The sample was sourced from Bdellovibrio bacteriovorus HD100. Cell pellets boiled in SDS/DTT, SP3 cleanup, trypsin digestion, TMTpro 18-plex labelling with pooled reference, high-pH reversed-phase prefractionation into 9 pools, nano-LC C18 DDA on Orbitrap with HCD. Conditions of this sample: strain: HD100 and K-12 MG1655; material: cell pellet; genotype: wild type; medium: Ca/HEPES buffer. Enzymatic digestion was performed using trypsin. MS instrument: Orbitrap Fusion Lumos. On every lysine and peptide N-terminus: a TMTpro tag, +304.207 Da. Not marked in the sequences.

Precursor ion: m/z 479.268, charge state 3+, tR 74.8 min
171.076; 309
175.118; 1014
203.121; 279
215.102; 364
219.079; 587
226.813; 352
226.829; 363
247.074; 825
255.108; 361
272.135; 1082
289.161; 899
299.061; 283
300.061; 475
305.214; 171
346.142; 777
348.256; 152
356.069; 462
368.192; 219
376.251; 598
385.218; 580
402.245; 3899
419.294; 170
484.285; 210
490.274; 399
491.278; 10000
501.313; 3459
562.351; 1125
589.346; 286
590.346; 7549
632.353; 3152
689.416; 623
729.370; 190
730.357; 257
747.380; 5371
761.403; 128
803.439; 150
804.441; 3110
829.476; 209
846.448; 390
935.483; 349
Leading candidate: ADVVDMVINR (99%)
Modified residues: only the fixed ones; Theoretical neutral mass: 1434.7825 Da; Backbone bonds with an ion: 9 of 9; Source protein: 2-methylcitrate dehydratase (Bd2500, Q6MKA6); Taxon: Bdellovibrio bacteriovorus; Observed mass: 1434.782 Da; Order not fixed by the main ion series: none
Identified fragments:
  175.12 y1
  289.16 y2
  402.25 y3
  501.31 y4
  632.35 y5
  747.38 y6
  846.45 y7
  376.25 b1
  491.28 b2
  590.35 b3
  689.42 b4
  804.44 b5
  935.48 b6
  272.14 y2-NH3
  385.22 y3-NH3
  484.29 y4-NH3
  729.37 y6-H2O
  730.36 y6-NH3
  348.26 a1
  562.35 a3
  215.10 internal DV
  219.08 internal DM-CO
  247.07 internal DM
  346.14 internal VDM
  305.21 cleaved tag